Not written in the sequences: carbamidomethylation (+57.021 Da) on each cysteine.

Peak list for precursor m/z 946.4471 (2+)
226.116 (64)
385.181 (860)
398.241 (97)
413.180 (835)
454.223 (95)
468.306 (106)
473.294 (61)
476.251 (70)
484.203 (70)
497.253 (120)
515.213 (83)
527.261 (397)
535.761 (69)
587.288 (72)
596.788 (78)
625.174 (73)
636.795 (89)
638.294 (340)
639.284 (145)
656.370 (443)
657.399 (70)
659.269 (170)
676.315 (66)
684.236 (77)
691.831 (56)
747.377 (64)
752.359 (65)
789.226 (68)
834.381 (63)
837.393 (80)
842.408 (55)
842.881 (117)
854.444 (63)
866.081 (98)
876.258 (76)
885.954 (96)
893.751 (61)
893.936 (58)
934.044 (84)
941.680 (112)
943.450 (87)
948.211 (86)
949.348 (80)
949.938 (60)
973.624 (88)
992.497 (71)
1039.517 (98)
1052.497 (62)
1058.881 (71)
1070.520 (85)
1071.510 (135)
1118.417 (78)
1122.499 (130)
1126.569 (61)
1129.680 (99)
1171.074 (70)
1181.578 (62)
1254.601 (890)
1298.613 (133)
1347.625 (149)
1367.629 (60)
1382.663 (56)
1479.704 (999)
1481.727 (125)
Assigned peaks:
* 413.180 = b4+
* 484.203 = int. PSPSD
* 527.261 = int. PGFPQ
* 535.761 = y10++
* 638.294 = b6+
* 656.370 = y6+
* 691.831 = y13++
* 842.408 = y16++
* 1052.497 = y10-H2O+
* 1070.520 = y10+
* 1254.601 = y12+
* 1382.663 = y13+
* 1479.704 = y14+
Peptide call: (pyro)-QPGFPQPSPSDDPSLSPR, probability 90%
Calculated mass: 1890.8748 Da
Neutral mass: 1890.880 Da

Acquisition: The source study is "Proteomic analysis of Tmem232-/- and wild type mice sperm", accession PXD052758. The sample was obtained from Mus musculus. Sample conditions: material: sperm from caudal epididymis; time: 8 weeks old; multiplexed genotypes: Tmem232 knockout and wild type. Digestion protease: trypsin. Data acquired on timsTOF Pro. The peak lists were processed by MaxQuant, which moves fragments of known charge to their 1+ m/z.